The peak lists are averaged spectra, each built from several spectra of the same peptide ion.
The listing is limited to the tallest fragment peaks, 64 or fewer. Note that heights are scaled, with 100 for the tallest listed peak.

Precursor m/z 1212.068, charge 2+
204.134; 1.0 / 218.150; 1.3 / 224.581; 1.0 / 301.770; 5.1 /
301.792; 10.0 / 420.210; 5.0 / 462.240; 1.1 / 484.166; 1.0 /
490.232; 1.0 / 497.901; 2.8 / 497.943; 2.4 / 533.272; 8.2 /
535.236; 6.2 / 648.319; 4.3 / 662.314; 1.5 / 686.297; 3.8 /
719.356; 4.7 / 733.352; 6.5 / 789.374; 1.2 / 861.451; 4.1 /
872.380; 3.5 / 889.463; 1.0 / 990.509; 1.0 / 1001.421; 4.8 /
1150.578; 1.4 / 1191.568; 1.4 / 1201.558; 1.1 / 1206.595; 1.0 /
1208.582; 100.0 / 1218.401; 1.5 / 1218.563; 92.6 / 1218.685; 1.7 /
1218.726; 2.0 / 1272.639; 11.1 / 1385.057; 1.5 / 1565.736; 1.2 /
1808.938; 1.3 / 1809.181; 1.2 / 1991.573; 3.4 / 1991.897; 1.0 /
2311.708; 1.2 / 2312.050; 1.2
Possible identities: {"LKT(+79.97)AIQNT(+79.97)GKMSTGLALDSEGK": "possible", "LKT(+79.97)AIQNTGKMS(+79.97)TGLALDSEGK": "unlikely", "LKTAIQNT(+79.97)GKMS(+79.97)TGLALDSEGK": "unlikely"}
From protein: Uncharacterized protein YncE (yncE, P76116); Position in protein: 176-197
Peak labels under the best match:
  204.134 y2
  420.210 y4
  535.236 y5
  648.319 y6
  719.356 y7
  889.463 y9
  990.509 y10
  1208.582 y12

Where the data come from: The sample derives from Escherichia coli. The fragmentation method was HCD.